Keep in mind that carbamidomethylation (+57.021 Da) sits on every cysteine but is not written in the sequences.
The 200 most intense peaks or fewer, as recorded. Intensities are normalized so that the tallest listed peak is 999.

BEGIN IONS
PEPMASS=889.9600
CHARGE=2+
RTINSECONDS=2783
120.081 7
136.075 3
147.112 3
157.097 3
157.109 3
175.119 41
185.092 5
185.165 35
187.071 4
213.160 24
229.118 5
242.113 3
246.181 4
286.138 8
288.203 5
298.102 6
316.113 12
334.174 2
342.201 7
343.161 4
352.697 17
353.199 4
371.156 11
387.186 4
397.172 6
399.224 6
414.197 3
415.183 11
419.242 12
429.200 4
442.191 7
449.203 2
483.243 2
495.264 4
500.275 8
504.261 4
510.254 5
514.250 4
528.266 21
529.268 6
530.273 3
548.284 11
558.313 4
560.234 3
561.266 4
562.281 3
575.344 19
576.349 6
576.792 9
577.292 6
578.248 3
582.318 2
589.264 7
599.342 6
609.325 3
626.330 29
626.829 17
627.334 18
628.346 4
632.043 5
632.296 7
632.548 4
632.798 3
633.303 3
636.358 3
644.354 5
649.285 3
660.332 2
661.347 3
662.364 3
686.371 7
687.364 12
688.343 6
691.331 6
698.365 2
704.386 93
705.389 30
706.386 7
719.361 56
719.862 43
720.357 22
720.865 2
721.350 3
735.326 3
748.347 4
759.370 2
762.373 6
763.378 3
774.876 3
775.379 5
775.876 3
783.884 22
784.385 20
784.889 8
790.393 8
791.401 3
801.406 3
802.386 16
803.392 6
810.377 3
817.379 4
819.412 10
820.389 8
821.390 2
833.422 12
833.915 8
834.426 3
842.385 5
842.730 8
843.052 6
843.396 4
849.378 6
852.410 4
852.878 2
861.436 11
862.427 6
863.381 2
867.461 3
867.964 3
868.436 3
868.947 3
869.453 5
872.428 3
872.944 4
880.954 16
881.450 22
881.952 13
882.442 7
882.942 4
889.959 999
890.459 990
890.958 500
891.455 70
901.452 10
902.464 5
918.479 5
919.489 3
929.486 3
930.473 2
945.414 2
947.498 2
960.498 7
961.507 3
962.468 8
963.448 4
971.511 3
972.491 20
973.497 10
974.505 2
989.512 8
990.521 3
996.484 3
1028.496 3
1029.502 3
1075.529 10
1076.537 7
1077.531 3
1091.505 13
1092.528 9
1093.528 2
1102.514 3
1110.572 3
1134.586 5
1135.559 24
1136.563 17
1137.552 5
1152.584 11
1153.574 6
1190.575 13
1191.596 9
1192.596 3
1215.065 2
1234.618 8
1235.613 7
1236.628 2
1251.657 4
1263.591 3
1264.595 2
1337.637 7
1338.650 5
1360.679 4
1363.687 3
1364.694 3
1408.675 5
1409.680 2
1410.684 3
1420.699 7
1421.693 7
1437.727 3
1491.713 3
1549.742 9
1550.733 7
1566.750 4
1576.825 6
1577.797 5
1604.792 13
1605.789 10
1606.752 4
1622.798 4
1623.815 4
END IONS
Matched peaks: 175.119 (y_1), 288.203 (y_2), 419.242 (y_3), 575.344 (y_4), 704.386 (y_5), 819.412 (y_6), 918.479 (y_7), 989.512 (y_8), 495.264 (y_8^2), 1152.584 (y_9), 576.792 (y_9^2), 1251.657 (y_10), 626.330 (y_10^2), 1437.727 (y_12), 719.361 (y_12^2), 1566.750 (y_13), 783.884 (y_13^2), 833.422 (y_14^2), 213.160 (b_2), 342.201 (b_3), 399.224 (b_4), 528.266 (b_5), 790.393 (b_7), 861.436 (b_8), 960.498 (b_9), 1075.529 (b_10), 1360.679 (b_12), 1491.713 (b_13), 1604.792 (b_14), 157.109 (y_1-18), 558.313 (y_4-17), 686.371 (y_5-18), 687.364 (y_5-17), 801.406 (y_6-18), 802.386 (y_6-17), 901.452 (y_7-17), 971.511 (y_8-18), 972.491 (y_8-17), 1134.586 (y_9-18), 1135.559 (y_9-17), 1234.618 (y_10-17), 1420.699 (y_12-17), 1549.742 (y_13-17), 774.876 (y_13-18^2), 775.379 (y_13-17^2), 510.254 (b_5-18), 609.325 (b_6-18), 185.165 (a_2), 500.275 (a_5), 880.954 (prec-18^2), 881.450 (prec-17^2), 889.959 (prec^2), 187.071 (internal-EG), 229.118 (internal-VE), 286.138 (internal-VEG), 298.102 (internal-EGE-18), 316.113 (internal-EGE), 334.174 (internal-VYA), 415.183 (internal-VEGE), 449.203 (internal-GEVY), 530.273 (internal-ERML), 136.075 (imm(Y)), 529.268 (b_5 iso1), 576.349 (y_4 iso1), 577.292 (y_9^2 iso1), 626.829 (y_10^2 iso1), 627.334 (y_10^2 iso2), 705.389 (y_5 iso1), 706.386 (y_5 iso2), 719.862 (y_12^2 iso1), 720.357 (y_12^2 iso2), 720.865 (y_12^2 iso3), 775.876 (y_13-17^2 iso1), 784.385 (y_13^2 iso1), 784.889 (y_13^2 iso2), 791.401 (b_7 iso1), 803.392 (y_6-17 iso1), 881.952 (prec-17^2 iso1), 890.459 (prec^2 iso1), 890.958 (prec^2 iso2), 891.455 (prec^2 iso3), 919.489 (y_7 iso1), 961.507 (b_9 iso1), 973.497 (y_8-17 iso1), 974.505 (y_8-17 iso2), 990.521 (y_8 iso1), 1076.537 (b_10 iso1), 1136.563 (y_9-17 iso1), 1235.613 (y_10-17 iso1), 1421.693 (y_12-17 iso1), 1550.733 (y_13-17 iso1), 1605.789 (b_14 iso1)
Top hit: LVEGEVYAVDERMLR
Estimated probability: 0.99
Molecular formula: C77H127N21O25S; Calculated monoisotopic mass: 1777.9033 Da; Precursor error: +1.2 ppm; Protein match: Gamma-glutamylaminecyclotransferase (GGACT, Q9BVM4); Location: 62-76; Taxon: Homo sapiens; Neutral mass: 1777.905 Da; Stretches of unproven order: none

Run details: The sample analysed here came from Homo sapiens. Digest: trypsin. Note that fragmentation was by HCD.